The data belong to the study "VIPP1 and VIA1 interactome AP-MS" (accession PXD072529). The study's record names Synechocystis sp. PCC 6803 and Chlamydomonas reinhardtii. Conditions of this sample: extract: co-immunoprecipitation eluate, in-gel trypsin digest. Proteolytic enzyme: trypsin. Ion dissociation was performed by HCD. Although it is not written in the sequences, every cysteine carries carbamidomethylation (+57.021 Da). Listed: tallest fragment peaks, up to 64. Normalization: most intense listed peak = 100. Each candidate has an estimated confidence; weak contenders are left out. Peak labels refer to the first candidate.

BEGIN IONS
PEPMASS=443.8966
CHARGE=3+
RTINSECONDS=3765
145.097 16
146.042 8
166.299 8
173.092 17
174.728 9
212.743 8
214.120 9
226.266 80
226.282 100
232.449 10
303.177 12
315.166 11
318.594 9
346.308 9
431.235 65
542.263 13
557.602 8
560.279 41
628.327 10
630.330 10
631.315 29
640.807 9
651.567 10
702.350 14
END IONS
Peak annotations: y5 (431.235); y6 (560.279); y7 (631.315); b2 (173.092); a2 (145.097); y8 (702.350); y6-H2O (542.263); y3 (303.177); b4 (315.166); b7 (628.327); internal-AAA (214.120)
Proposed peptides:
1. TAAALAEAAEGAAGR (prob. 99%)
PTMs: none | Calculated monoisotopic mass: 1328.6684 Da | Share of listed intensity explained: 46% | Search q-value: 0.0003 | Source protein: Uncharacterized protein (CHLRE_18g749797v5, A0A2K3CNK3) | Position in protein: 985-999 | Taxon: Chlamydomonas reinhardtii | Order not fixed by the main ion series: T1-A2, L5-E7, G11-A12, A13-R15